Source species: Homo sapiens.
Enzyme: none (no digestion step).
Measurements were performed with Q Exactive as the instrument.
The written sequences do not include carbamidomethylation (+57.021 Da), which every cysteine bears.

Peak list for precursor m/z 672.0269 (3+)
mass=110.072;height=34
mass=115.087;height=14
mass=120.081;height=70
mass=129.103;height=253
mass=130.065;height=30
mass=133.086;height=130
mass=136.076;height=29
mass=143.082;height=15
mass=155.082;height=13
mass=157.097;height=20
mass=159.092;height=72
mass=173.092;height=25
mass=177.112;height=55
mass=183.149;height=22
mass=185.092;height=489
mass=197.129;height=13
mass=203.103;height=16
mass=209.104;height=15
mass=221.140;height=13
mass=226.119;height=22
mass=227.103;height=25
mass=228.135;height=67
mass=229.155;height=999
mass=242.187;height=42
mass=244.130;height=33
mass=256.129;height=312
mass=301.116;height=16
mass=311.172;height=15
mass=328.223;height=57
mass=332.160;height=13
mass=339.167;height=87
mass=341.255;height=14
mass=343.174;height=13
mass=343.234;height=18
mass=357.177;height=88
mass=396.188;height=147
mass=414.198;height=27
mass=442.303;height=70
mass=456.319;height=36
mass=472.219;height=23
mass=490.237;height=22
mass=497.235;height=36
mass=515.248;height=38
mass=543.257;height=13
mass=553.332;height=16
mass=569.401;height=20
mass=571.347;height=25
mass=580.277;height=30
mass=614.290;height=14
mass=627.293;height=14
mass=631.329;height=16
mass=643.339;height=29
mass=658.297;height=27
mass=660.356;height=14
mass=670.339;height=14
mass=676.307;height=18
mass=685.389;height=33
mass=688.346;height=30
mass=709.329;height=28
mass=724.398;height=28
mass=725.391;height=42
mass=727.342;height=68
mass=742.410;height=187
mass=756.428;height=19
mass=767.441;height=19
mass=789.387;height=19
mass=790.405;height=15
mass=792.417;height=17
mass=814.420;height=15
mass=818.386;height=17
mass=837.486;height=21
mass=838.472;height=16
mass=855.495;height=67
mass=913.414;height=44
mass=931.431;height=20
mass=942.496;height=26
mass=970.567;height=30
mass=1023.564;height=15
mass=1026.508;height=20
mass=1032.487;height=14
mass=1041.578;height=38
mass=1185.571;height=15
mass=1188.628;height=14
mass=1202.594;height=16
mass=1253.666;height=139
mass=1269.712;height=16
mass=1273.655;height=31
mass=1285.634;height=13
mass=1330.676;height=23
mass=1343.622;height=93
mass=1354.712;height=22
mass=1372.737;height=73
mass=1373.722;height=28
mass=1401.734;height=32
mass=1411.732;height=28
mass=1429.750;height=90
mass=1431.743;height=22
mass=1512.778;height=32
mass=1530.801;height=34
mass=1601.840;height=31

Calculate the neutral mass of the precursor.
Take the m/z, subtract 1.00728, multiply what remains by 3, and you get 2013.059 Da.

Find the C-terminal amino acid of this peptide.
It is leucine or isoleucine (L/I).

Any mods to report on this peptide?
Yes, specifically acetylation on the N-terminus.

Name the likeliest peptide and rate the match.
[Acetyl]-AAATGPSFWLGNETLKVPL (prob. 0.99)

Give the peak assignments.
int(AA-CO)	115.09
imm(F)	120.08
int(AA)	143.08
int(GP)	155.08
a2	157.10
imm(W)	159.09
int(AT)	173.09
b2	185.09
int(VP)	197.13
int(AAT-H2O)	226.12
a3	228.14
y2	229.16
int(LK)	242.19
int(AAT)	244.13
b3	256.13
int(GNE)	301.12
y3	328.22
int(PSF)	332.16
b4-H2O	339.17
int(LKV)	341.26
int(TLK)	343.23
b4	357.18
b5-H2O	396.19
b5	414.20
int(TLKV)	442.30
y4	456.32
y5	569.40
b7-H2O	580.28
int(PSFWL)	631.33
int(PSFWLG)	688.35
b8-H2O	727.34
b9-H2O	913.41
b9	931.43
y18-NH3^2	942.50
b10-H2O	1026.51
y11	1269.71